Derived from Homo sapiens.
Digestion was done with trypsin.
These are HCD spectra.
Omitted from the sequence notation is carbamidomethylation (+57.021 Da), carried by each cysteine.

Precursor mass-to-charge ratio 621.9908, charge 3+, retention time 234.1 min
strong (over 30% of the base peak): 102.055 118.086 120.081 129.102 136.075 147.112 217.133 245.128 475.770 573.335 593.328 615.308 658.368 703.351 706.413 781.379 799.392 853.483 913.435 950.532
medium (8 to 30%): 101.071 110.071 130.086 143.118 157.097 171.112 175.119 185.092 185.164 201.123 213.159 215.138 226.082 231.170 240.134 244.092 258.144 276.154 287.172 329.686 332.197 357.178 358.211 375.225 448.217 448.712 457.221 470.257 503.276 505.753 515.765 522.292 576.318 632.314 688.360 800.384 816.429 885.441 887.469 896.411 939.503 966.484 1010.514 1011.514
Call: LSREEPSNPFLAFVEK via the M+1 peak
Match confidence: probable, 90%
Mods: none | Explained intensity: 62% | Bonds covered: 11 of 15 | Organism: Homo sapiens | Neutral mass: 1862.951 Da (M+1 peak) | Residues the ladder does not order: L1-S2, R3-E5, P6-S7
Labelled peaks:
147.112  y1 +K
276.154  y2 +E
375.225  y3 +V
522.292  y4 +F
593.328  y5 +A
706.413  y6 +L
853.483  y7 +F
950.532  y8 +P
475.770  y8++
201.123  b2 +LS
615.308  b5 +REE
799.392  b7 +PS
913.435  b8 +N
457.221  b8++
505.753  b9++ +P
129.102  y1-H2O
130.086  y1-NH3
258.144  y2-H2O
781.379  b7-H2O
896.411  b8-NH3
448.217  b8-H2O++
448.712  b8-NH3++
885.441  a8
157.097  internal-PS-CO
185.092  internal-PS
217.133  internal-PF-CO
245.128  internal-PF
332.197  internal-FLA
358.211  internal-PFL
576.318  internal-PFLAF
102.055  imm(E)
120.081  imm(F)